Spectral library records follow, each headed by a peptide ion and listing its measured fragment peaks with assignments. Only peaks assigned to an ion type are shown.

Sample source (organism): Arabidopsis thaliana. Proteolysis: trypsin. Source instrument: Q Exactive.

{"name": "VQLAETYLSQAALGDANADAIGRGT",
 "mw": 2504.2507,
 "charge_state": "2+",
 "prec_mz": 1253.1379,
 "mz": [390.213,503.293,541.298,574.336,624.334,642.349,760.393,787.400,805.415,874.443,918.495,945.478,1060.509,1117.527,1204.618,1230.610,1301.648,1372.683,1500.743,1587.778,1700.857,1863.922,1964.973,2094.030],
 "intensity": [8,3,2,11,3,2,5,4,5,5,4,19,5,47,5,28,48,47,27,100,52,37,42,21],
 "ann": ["y4","y5","b5","y6","b6-H2O","b6","y8","b7-H2O","b7","y9","b8","y10","y11","y12","b11","y13","y14","y15","y16","y17","y18","y19","y20","y21"]}
Reliability: almost certain

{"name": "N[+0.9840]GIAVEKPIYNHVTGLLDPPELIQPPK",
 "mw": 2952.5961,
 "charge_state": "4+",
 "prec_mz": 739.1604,
 "mz": [341.215,357.170,452.254,509.804,585.286,669.347,695.445,718.887,724.378,769.417,788.913,797.919,824.492,845.453,854.462,911.001,921.544,960.006,968.514,1018.601,1200.637],
 "intensity": [27,9,5,71,3,19,11,15,4,9,11,28,16,6,24,11,56,9,100,23,15],
 "ann": ["y3","b4","y4-NH3","y9²⁺","b6","b12²⁺","y6","b13²⁺","int PIYNHV","b14²⁺","b15-H2O²⁺","b15²⁺","y7","b16-H2O²⁺","b16²⁺","b17²⁺","y8","b18-NH3²⁺","b18²⁺","y9","b11"]}
Reliability: highly likely

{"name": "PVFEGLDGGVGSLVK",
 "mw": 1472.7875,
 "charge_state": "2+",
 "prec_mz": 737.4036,
 "mz": [344.194,473.244,503.325,530.261,602.387,643.339,659.407,716.435,758.369,831.460,872.406,944.543,1001.565,1112.606,1130.607,1277.677,1376.740],
 "intensity": [12,6,11,3,2,4,3,20,2,26,4,9,45,7,37,100,15],
 "ann": ["b3","b4","y5","b5","y6","b6","y7","y8","b7","y9","b9","y10","y11","y12-H2O","y12","y13","y14"]}
Reliability: almost certain